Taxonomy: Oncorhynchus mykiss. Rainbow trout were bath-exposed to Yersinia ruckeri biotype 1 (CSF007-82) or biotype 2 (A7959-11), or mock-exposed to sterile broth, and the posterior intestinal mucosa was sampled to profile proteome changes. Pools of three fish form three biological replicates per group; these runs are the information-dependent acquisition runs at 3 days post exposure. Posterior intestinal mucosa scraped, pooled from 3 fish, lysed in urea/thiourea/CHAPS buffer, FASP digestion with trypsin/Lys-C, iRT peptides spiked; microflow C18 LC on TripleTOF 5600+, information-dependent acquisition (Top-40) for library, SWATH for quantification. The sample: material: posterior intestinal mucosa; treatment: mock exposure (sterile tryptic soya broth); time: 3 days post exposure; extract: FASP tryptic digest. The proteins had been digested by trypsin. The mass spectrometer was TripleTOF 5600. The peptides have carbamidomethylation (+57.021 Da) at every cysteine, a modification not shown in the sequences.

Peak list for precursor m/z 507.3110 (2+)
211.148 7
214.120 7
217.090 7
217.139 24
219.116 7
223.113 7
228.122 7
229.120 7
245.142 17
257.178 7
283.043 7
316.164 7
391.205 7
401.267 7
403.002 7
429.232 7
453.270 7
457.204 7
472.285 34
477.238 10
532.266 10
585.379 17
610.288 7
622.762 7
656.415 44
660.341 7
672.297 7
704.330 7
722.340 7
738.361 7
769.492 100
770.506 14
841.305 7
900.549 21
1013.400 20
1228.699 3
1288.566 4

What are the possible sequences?
IMLALPTVR
Conf.: 99%
Not ruled out: n/a

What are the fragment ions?
769.492 [y7] | 656.415 [y6] | 472.285 [y4] | 217.139 [a2] | 900.549 [y8] | 585.379 [y5] | 211.148 [int(LP)]

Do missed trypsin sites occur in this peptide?
No.

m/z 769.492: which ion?
The identity of the m/z 769.492 peak is y7: the last 7 residues (LALPTVR), charge 1+.